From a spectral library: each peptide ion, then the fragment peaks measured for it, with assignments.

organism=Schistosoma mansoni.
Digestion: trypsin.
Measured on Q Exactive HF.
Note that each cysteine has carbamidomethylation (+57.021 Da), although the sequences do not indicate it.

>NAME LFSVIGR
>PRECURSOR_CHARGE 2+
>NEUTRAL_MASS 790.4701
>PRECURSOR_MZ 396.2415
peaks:
678.3936/10.40 (y6);
618.9563/2.14;
576.2675/2.32;
541.3112/1.95;
531.3237/100.00 (y5);
484.9888/1.79;
444.2920/8.31 (y4);
425.0968/1.48;
423.4796/1.92;
400.4056/1.80;
400.3569/2.23;
400.2723/3.34;
400.2363/2.66;
400.2019/4.17;
400.1757/2.83;
391.4615/1.61;
367.5924/1.75;
345.2238/5.94 (y3);
328.1971/5.37 (y3-NH3);
291.6011/1.40;
287.0721/1.30;
261.1590/3.10 (b2);
251.1501/1.56;
233.1645/30.40 (a2);
232.1399/3.17 (y2);
215.1139/2.53 (y2-NH3);
200.1911/1.35;
187.1434/5.19;
187.1073/2.27 (internal SV);
175.1187/9.45 (y1);
174.8336/1.07;
173.0556/1.88;
170.5816/1.17;
159.1122/1.53 (internal SV-CO);
158.0921/3.13 (y1-NH3);
147.1124/1.99;
139.1232/8.35;
136.0754/5.87;
133.8883/1.29;
129.1021/4.62;
128.1257/1.60;
123.0108/9.34;
120.0807/61.82 (immonium F);
112.6087/1.57;
112.0868/1.55 (immonium R-NH3);
110.0714/2.46;
99.7489/1.20;
89.2400/1.01;
88.9753/1.67;
88.0395/1.29;
86.0969/78.37 (immonium L/I);
84.0809/7.24;
80.5630/1.49;
80.5588/1.27;
80.5560/2.98;
76.1984/1.06;
75.0444/1.26;
74.0606/1.17;
72.0811/5.79 (immonium V);
72.0702/1.06;
69.0705/1.79;
65.3692/1.14;
65.0857/1.05;
61.1021/1.37;
61.0986/3.38
Match probability: 99%

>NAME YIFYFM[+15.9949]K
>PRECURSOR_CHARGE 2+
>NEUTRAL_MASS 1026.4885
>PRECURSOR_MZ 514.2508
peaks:
1053.3018/3.88;
915.1244/3.31;
751.3466/15.91 (y5);
687.3494/41.48 (y5-CH4SO);
604.2789/9.36 (y4);
553.3338/5.08;
547.5446/2.76;
540.2789/14.23 (y4-CH4SO);
538.2626/4.12;
530.6078/2.92;
504.8950/2.54;
458.2056/3.67 (internal FYF);
456.1820/2.63;
450.2344/2.40;
441.2170/9.94 (y3);
402.3434/3.40;
393.9078/2.88;
380.7199/2.32;
377.2182/15.00 (y3-CH4SO);
349.1722/3.29;
342.4468/1.94;
327.2384/3.16;
311.1385/18.12 (internal FY);
303.3874/2.22;
300.7738/1.77;
295.1097/2.57 (internal FM[+15.9949]);
294.7391/2.09;
294.1476/14.40 (y2);
288.2745/2.18;
285.7154/2.04;
283.1430/7.84 (internal FY-CO);
277.1545/5.23 (b2);
259.1073/2.06;
249.1593/66.89 (a2);
244.0918/1.69;
243.1342/1.83;
230.1494/11.97 (y2-CH4SO);
214.0857/2.57;
207.1112/1.95;
201.1229/2.91;
200.1937/2.50;
199.1071/4.90;
198.1761/15.92;
183.1483/2.78;
175.1188/3.25;
171.1126/1.59;
147.1126/10.10 (y1);
143.1177/2.53;
136.0754/100.00 (immonium Y);
130.0856/6.20 (y1-NH3);
129.1022/19.20 (y1-H2O);
128.1222/2.60;
120.0807/26.56 (immonium F);
119.2141/1.60;
112.6064/1.74;
110.0773/1.56;
109.4093/1.63;
102.0549/4.47;
101.0710/2.07;
99.7500/2.84;
99.7473/1.83;
91.0546/3.41;
88.9740/2.09;
87.2100/1.51;
87.1764/1.82;
86.0969/86.52 (immonium L/I);
84.0810/17.15 (immonium K-NH3);
84.0445/4.09;
82.4381/2.19;
81.0091/1.70;
80.7497/2.29;
80.7474/1.80;
79.8536/2.98;
75.9746/1.81;
74.0606/3.42;
72.0811/10.39;
72.0691/1.63
Match probability: 99%

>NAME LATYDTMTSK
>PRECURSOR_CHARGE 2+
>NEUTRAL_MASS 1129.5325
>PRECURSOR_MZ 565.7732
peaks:
1062.1464/2.14;
1023.4531/2.88;
1017.5386/6.13;
1017.4374/2.45;
956.3973/3.46;
946.4156/27.15 (y8);
921.8979/1.70;
910.3728/11.30;
909.3706/2.99;
888.4903/10.70;
884.3860/1.72;
871.4669/17.86;
870.4825/6.95;
845.3684/15.03 (y7);
838.3714/1.57;
836.4352/2.76;
827.9776/1.81;
827.3608/1.79 (y7-H2O);
776.3623/1.73;
760.4335/17.64;
742.4222/1.69;
729.3015/2.23;
728.3078/1.72;
725.3650/1.46;
689.3623/2.21;
682.3055/23.19 (y6);
680.0856/1.42;
672.3364/1.74;
664.2966/1.60 (y6-H2O);
647.3497/21.67;
638.3288/1.39;
629.3407/2.68;
629.2817/1.75;
600.2419/1.31;
582.2365/2.77;
561.3057/1.38;
545.2606/1.87;
534.2645/16.98;
516.2568/5.03;
501.2452/1.33;
499.3024/2.19;
491.7497/1.26;
484.2756/2.15;
466.2332/3.70 (y4);
463.1808/2.11;
449.1716/1.63 (internal DTMT);
441.1733/1.45;
431.1590/2.12;
414.2127/5.75;
397.7354/1.96;
397.7099/3.74;
397.6673/2.86;
380.1441/2.40 (internal TYD);
371.2033/18.01;
355.2355/2.39;
353.1847/3.82;
335.1926/7.24 (y3);
301.1296/8.12;
289.1611/7.59;
284.1236/5.74;
272.1342/1.41;
258.1081/2.53;
247.1074/1.76;
243.1334/9.27;
242.1497/2.13;
240.0974/3.90;
237.1231/9.69;
234.1444/11.60 (y2);
225.0975/6.56;
215.1385/24.49;
214.1547/1.39;
197.1283/4.85;
189.0863/2.29;
185.1283/14.05 (b2);
175.1186/2.73;
171.0758/3.22;
161.0916/4.06;
158.0918/1.29;
157.1333/18.25 (a2);
155.0810/4.46;
147.1123/6.25 (y1);
143.0814/2.94;
136.0754/7.39 (immonium Y);
130.0860/4.11 (y1-NH3);
129.1021/12.16 (y1-H2O);
129.0658/1.50;
127.0864/1.74;
120.0807/5.86;
116.0705/9.52;
115.0864/1.98;
110.0712/18.58;
102.0550/8.97;
101.0711/12.09;
98.0602/1.52;
89.0710/3.22;
86.0969/100.00 (immonium L/I);
84.0811/11.25 (immonium K-NH3);
84.0447/13.17;
80.4587/5.07;
80.4551/2.37
Match probability: 99%

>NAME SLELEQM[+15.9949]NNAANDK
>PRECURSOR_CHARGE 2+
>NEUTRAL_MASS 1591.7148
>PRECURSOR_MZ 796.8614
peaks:
1581.7860/17.22;
1581.6150/67.77;
1581.3608/100.00;
1580.9744/43.33;
1202.4629/10.15;
1150.4808/16.09 (y10);
1086.4841/9.28 (y10-CH4SO);
985.1976/9.72;
957.4399/16.00 (y9-CH4SO);
894.3730/9.86;
831.4486/9.87;
812.3630/7.55;
804.0537/8.31;
746.3414/15.73 (y7);
733.4225/9.41;
705.9764/7.51;
703.3589/12.21;
590.8450/6.54;
546.3361/6.20;
518.2607/7.73 (y5);
502.8595/5.94;
486.1659/8.60;
447.2196/9.78 (y4);
424.4800/6.57;
395.4027/17.41;
395.3760/24.45;
395.3372/16.15;
395.2903/10.43;
395.2335/11.41;
393.6273/6.21;
376.1827/8.38 (y3);
369.1817/5.69;
347.2287/7.05;
343.3611/5.09;
330.1663/25.51 (b3);
312.1553/6.37 (b3-H2O);
309.7396/5.31;
299.1720/6.45;
288.7416/6.83;
262.1392/4.79 (y2);
261.8027/4.65;
243.1337/6.10;
238.2282/4.87;
235.3762/4.98;
225.0753/5.64;
222.7627/4.81;
202.0826/4.56;
201.1226/38.72 (b2);
200.1396/6.45;
195.7864/4.48;
186.0874/33.96;
181.3726/4.00;
176.9305/4.14;
175.1187/7.63;
173.1280/31.54 (a2);
169.0605/6.99;
147.1121/4.50 (y1);
143.9298/3.82;
130.0864/6.30 (y1-NH3);
129.1025/4.84 (y1-H2O)
Match probability: 99%

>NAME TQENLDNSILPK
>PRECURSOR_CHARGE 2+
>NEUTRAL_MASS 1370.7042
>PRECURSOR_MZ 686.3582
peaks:
1363.5033/12.62;
1221.9071/14.93;
1142.6042/34.57 (y10);
1099.4276/18.79;
1017.5333/26.66;
1013.5621/16.39 (y9);
824.4650/11.24;
786.4335/34.20 (y7);
766.8346/9.85;
714.5337/9.53;
668.9307/9.64;
598.2953/7.93;
558.2509/9.26;
548.2590/10.08;
529.6943/10.58;
512.9290/8.24;
507.6301/8.01;
478.7591/6.59;
478.1695/7.71;
452.0251/8.15;
437.4858/6.82;
401.2296/13.88;
401.2008/8.91;
401.1635/9.79;
401.1313/10.67;
401.0049/7.59;
400.9593/16.13;
392.8808/6.21;
392.8093/6.68;
371.1189/8.28;
357.2488/34.40 (y3);
355.1973/7.86;
351.9365/6.33;
327.2026/6.52 (y6-H2O 2+);
326.9041/7.84;
323.0674/7.70;
308.3138/5.74;
305.7742/5.75;
303.3927/5.96;
302.4842/5.18;
254.1490/6.75;
246.1276/5.76;
244.1651/100.00 (y2);
243.4055/5.43;
242.8755/5.73;
240.0965/6.43;
234.2504/5.36;
230.1132/62.16 (b2);
229.1170/5.70;
226.1547/25.56 (y2-H2O);
201.1229/5.95;
201.0866/5.55;
200.3795/5.35;
195.0761/34.03;
175.1183/34.23;
173.0914/5.86;
171.1126/5.34;
171.0757/7.38;
167.0807/5.06;
155.0810/10.69;
147.1124/28.25 (y1);
138.5206/5.59;
138.3375/4.92;
138.0543/8.89;
136.0752/14.69;
130.0856/11.38 (y1-NH3);
129.1019/35.94 (y1-H2O);
127.0863/9.54;
119.0815/66.50;
112.6007/10.58;
110.0711/9.16;
102.0553/6.74 (immonium E);
101.0710/19.62 (immonium Q);
99.7442/4.80
Match probability: 99%